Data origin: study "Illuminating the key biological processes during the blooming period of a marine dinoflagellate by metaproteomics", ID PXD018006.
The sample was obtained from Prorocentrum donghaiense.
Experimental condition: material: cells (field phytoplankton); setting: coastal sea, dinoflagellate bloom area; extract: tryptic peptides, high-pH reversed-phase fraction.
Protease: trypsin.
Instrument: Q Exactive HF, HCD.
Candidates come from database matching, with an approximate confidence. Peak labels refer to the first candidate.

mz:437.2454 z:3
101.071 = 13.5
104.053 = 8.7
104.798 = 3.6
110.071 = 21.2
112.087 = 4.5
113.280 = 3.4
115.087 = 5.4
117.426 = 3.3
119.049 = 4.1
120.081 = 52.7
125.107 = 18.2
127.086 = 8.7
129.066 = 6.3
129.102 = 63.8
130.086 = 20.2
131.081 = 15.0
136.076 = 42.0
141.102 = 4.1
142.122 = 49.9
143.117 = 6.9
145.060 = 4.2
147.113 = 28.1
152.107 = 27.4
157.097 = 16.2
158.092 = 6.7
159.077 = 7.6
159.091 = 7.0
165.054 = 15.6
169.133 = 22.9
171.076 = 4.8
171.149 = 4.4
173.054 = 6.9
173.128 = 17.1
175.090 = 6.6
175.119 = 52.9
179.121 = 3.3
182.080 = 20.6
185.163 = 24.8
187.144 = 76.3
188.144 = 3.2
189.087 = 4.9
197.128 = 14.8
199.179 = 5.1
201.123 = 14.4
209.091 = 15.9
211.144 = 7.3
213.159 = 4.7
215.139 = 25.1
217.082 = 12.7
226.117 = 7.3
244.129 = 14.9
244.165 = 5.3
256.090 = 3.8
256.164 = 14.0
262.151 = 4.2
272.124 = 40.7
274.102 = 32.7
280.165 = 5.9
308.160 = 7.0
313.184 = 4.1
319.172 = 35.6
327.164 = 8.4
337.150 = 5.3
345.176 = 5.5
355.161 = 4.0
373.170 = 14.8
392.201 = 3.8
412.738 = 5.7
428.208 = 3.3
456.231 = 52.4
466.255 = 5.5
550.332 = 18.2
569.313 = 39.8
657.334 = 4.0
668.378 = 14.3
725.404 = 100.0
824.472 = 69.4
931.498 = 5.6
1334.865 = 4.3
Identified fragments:
| m/z | ion |
|---|---|
| 725.404 | y7 |
| 187.144 | a2 |
| 824.472 | y8 |
| 175.119 | y1 |
| 456.231 | y4 |
| 272.124 | int. DGV |
| 569.313 | y5 |
| 319.172 | y3 |
| 274.102 | int. TDG |
| 215.139 | b2 |
| 110.071 | immonium H |
| 373.170 | int. TDGV |
| 197.128 | b2-H2O |
| 668.378 | y6 |
| 256.164 | int. GVV |
| 158.092 | y1-NH3 |
| 412.738 | y8 2+ |
| 112.087 | immonium R-NH3 |
| 262.151 | y2 |
| 313.184 | int. GVVG |
| 256.090 | int. TDG-H2O |
Best hit: LTDGVVGVLHGSR 0.99
Elemental formula: C56H96N18O18; Theoretical neutral mass: 1308.7150 Da; Precursor error: -0.5 ppm; Explained intensity: 47%; Cleavages seen: 9 of 12; Protein match: Tryptophan synthase (PCOR1329_LOCUS75658, A0ABN9XHT0); Position in protein: 39-51; Order not fixed by the main ion series: L1-T2, D3-V5